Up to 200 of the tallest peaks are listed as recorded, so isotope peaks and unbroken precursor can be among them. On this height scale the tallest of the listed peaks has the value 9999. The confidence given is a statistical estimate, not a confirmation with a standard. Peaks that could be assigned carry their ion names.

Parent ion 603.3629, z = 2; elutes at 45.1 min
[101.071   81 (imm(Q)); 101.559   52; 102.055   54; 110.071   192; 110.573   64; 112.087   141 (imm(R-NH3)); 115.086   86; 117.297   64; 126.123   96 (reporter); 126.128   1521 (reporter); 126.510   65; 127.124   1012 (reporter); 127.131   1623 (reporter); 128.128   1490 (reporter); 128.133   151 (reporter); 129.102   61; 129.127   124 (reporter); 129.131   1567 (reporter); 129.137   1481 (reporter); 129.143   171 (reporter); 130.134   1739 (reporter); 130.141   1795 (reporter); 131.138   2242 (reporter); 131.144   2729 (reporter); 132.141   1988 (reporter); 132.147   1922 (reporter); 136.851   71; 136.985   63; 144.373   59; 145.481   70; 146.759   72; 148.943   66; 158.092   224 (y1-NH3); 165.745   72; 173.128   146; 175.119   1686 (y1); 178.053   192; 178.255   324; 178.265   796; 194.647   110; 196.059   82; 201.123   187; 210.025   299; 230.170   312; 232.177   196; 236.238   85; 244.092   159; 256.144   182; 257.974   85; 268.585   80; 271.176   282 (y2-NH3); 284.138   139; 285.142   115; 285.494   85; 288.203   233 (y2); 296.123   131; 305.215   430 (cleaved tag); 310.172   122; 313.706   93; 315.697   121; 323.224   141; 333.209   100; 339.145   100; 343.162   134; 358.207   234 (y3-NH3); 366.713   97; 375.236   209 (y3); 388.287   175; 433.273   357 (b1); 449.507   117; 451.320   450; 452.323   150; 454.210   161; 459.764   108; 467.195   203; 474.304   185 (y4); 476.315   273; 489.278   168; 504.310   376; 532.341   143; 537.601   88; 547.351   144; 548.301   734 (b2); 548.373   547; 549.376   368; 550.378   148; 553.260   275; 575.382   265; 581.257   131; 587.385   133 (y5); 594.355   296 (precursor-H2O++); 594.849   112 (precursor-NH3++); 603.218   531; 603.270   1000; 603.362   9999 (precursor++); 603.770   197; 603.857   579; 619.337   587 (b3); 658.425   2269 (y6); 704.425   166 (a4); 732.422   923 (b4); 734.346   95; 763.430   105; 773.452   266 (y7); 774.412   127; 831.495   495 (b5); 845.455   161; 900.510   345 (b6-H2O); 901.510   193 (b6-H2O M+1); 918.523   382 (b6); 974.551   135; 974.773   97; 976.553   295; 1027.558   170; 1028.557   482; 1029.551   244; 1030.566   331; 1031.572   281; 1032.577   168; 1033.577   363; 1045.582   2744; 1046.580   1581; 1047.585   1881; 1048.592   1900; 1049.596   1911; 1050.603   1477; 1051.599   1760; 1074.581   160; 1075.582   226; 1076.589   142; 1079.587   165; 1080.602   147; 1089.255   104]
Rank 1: [TMTpro]-QDALVSLR
Posterior probability: 0.99
Modified residues: a TMTpro tag on the N-terminus
Calculated mass: 1204.7100 Da
Bonds covered: 7 of 7
Taxon: Mus musculus
Neutral mass: 1204.711 Da

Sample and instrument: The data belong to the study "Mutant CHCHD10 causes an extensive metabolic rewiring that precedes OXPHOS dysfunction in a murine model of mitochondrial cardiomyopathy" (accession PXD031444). In terms of species, the sample is from Mus musculus. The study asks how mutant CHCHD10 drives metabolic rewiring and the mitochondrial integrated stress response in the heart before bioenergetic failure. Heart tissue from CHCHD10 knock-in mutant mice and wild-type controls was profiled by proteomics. Experimental condition: material: heart. enzyme=trypsin. Spectra were acquired by HCD fragmentation; the instrument was Orbitrap Fusion Lumos.